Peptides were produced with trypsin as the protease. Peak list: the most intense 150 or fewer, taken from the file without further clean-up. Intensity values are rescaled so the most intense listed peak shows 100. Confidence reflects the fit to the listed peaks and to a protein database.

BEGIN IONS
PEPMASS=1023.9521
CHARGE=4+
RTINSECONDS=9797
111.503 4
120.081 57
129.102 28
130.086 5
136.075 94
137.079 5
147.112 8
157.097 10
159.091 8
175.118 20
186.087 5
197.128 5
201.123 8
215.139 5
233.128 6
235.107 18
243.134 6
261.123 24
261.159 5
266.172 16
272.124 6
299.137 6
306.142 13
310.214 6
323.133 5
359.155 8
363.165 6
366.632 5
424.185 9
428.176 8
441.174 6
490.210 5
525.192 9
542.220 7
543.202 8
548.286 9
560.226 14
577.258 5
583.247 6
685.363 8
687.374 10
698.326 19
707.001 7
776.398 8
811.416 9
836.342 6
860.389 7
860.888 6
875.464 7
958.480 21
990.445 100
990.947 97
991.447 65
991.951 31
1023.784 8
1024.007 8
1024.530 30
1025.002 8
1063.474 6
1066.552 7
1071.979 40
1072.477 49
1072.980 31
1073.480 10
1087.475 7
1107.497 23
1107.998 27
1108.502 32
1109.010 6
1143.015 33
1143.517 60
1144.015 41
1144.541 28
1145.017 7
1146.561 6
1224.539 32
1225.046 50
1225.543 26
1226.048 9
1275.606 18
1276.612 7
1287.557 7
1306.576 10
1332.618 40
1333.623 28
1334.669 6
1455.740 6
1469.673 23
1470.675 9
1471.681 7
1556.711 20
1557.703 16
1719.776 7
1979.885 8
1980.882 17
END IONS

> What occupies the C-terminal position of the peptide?
The residue is arginine (R).

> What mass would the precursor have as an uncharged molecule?
M = (m/z − 1.00728) × 4 = 4091.779 Da.

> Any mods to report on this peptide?
Modifications to report: none.

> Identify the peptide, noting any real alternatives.
GVDSSNPMFNTFANYYAAYPYYSHGMWFITQMYR
How sure: 0.99

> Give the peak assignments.
immonium F 120.081
a(2) 129.102
immonium Y 136.075
immonium Y isotope 137.079
b(2) 157.097
immonium W 159.091
y(1) 175.118
internal AN 186.087
internal IT-H2O 197.128
internal IT 215.139
internal YP-CO 233.128
internal YA 235.107
internal YP 261.123
internal FI 261.159
b(3) 272.124
internal YAA 306.142
b(4) 359.155
internal FNT 363.165
internal YPY 424.185
b(5)-H2O 428.176
internal NYY 441.174
internal NPMF 490.210
b(6)-H2O 542.220
b(6)-NH3 543.202
internal WFIT 548.286
b(6) 560.226
y(5) 698.326
y(6) 811.416
y(13) 2+ 860.389
y(13) 2+ isotope 860.888
y(7) 958.480
y(15) 2+ 990.445
y(15) 2+ isotope 990.947
y(15) 2+ 2nd isotope 991.447
y(15) 2+ 3rd isotope 991.951
y(16)-NH3 2+ 1063.474
y(16) 2+ 1071.979
y(16) 2+ isotope 1072.477
y(16) 2+ 2nd isotope 1072.980
y(16) 2+ 3rd isotope 1073.480
y(17) 2+ 1107.497
y(17) 2+ isotope 1107.998
y(17) 2+ 2nd isotope 1108.502
y(17) 2+ 3rd isotope 1109.010
y(18) 2+ 1143.015
y(18) 2+ isotope 1143.517
y(18) 2+ 2nd isotope 1144.015
y(19) 2+ 1224.539
y(19) 2+ isotope 1225.046
y(19) 2+ 2nd isotope 1225.543
y(19) 2+ 3rd isotope 1226.048
y(9) 1275.606
y(9) isotope 1276.612
y(10) 1332.618
y(10) isotope 1333.623
y(11) 1469.673
y(11) isotope 1470.675
y(11) 2nd isotope 1471.681
y(12) 1556.711
y(12) isotope 1557.703
y(13) 1719.776
y(15) 1979.885
y(15) isotope 1980.882

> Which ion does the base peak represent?
Assignment for m/z 990.445: y(15) 2+, i.e. the last 15 residues (PYYSHGMWFITQMYR), charge 2+.

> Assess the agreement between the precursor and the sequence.
+1.1 ppm, based on a calculated m/z of 1023.9509.